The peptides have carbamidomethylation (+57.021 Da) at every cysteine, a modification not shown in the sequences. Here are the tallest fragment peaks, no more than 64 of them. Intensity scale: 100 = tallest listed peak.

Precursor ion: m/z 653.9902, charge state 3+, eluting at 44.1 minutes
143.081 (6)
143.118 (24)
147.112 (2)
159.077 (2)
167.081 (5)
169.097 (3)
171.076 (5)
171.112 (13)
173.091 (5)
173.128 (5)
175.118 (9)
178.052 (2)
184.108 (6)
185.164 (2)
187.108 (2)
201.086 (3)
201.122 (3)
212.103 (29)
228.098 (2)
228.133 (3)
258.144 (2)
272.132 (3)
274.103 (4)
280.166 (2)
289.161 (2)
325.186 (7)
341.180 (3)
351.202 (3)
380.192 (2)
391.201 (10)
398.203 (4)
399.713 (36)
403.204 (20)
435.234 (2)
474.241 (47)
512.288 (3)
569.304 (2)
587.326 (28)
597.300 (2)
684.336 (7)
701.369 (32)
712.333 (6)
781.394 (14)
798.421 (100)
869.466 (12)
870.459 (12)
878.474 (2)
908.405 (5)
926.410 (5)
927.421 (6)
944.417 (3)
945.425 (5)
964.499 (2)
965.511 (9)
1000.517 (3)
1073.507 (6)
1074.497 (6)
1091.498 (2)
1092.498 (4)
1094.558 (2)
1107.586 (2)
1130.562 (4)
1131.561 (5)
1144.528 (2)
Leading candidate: GLSTGLGDEGGFAPNLANNR - 99%
Molecular formula: C82H130N26O30
Theoretical neutral mass: 1958.9446 Da
Share of listed intensity explained: 76%
Bond coverage: 11 of 19
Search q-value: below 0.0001
From protein: Enolase (eno, A0A9R0UDF2)
Location: 197-216
Measured neutral mass: 1958.949 Da
Peak annotations:
y1	175.118
y2	289.161
y3	403.204
y4	474.241
y5	587.326
y6	701.369
y7	798.421
y7^2+	399.713
y8^2+	435.234
y11	1130.562
b2	171.112
b3	258.144
b12	1091.498
y2-NH3	272.132
y6-NH3	684.336
y7-NH3	781.394
y7-NH3^2+	391.201
b4-H2O	341.180
b5-H2O	398.203
b11-H2O	926.410
b13-H2O	1144.528
a2	143.118
internal TG	159.077
internal AP	169.097
internal LS-CO	173.128
internal PN-CO	184.108
internal LS	201.122
internal PN	212.103
internal NL	228.133
internal PNL	325.186
y11 M+1	1131.561

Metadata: Species sampled: Amycolatopsis mediterranei S699. Conditions of this sample: material: cells. The digesting enzyme was trypsin. Measured on Q Exactive.